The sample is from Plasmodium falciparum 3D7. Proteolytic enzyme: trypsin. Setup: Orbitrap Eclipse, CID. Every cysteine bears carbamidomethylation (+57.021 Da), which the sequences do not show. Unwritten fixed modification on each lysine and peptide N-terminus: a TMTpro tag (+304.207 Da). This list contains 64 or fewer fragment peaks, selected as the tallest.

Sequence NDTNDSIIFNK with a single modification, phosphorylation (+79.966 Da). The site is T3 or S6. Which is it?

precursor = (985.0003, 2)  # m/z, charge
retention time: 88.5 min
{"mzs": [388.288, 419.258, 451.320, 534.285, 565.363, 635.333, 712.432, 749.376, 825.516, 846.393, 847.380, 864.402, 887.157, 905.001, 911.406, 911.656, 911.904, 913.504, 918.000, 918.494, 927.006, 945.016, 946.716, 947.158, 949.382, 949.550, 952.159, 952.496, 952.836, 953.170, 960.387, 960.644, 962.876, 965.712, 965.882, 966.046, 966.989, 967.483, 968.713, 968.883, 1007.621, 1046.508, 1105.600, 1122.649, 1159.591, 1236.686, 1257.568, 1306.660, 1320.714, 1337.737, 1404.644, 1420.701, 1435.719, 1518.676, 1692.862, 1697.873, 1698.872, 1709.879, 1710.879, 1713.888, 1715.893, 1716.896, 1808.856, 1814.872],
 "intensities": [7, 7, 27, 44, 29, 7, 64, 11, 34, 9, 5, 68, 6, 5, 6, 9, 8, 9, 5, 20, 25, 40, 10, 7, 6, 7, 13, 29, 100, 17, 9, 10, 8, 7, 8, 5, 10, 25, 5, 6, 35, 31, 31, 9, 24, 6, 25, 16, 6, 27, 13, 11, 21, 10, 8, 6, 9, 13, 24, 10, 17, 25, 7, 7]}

Modification site S6, peptide NDTNDS[Phospho]IIFNK. Fits S6, not T3: b4+ at 749.376, b5+ at 864.402 and y6+ at 1105.600.

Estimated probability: 99%
Annotation: y1+ +K at 451.320 | y2+ +N at 565.363 | y3+ +F at 712.432 | y4+ +I at 825.516 | y6+ +S[Phospho]I at 1105.600 | y9+ +TND at 1435.719 | b1+ +N at 419.258 | b2+ +D at 534.285 | b3+ +T at 635.333 | b4+ +N at 749.376 | b5+ +D at 864.402 | b8+ +S[Phospho]II at 1257.568 | b9+ +F at 1404.644 | b10+ +N at 1518.676 | y6-H3PO4+ at 1007.621 | y7-H3PO4+ at 1122.649 | y8-H3PO4+ at 1236.686 | y9-H3PO4+ at 1337.737 | b5-H2O+ at 846.393 | b5-NH3+ at 847.380 | b7-H3PO4+ at 1046.508 | b8-H3PO4+ at 1159.591 | b9-H3PO4+ at 1306.660 | b10-H3PO4+ at 1420.701